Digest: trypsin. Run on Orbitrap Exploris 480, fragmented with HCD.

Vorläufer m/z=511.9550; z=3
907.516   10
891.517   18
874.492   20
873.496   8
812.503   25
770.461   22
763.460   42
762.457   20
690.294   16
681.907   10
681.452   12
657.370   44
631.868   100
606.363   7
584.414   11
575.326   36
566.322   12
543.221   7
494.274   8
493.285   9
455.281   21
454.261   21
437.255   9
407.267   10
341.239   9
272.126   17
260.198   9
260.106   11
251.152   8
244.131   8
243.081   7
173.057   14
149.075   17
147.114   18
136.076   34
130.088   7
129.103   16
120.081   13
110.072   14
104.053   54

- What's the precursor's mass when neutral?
  1532.843 Da; that is (m/z − 1.00728) times 3.

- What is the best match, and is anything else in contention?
  DGVLELHLPRQEK
Posterior probability: 0.99

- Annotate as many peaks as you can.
  147.114  y1
657.370  y5
770.461  y6
907.516  y7
454.261  y7²⁺
575.326  y9²⁺
631.868  y10²⁺
173.057  b2
272.126  b3
129.103  y1-H2O
130.088  y1-NH3
566.322  y9-H2O²⁺
244.131  a3
251.152  int LH
110.072  immonium H

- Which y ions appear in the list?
  y1, y5, y6, y7, y9 and y10.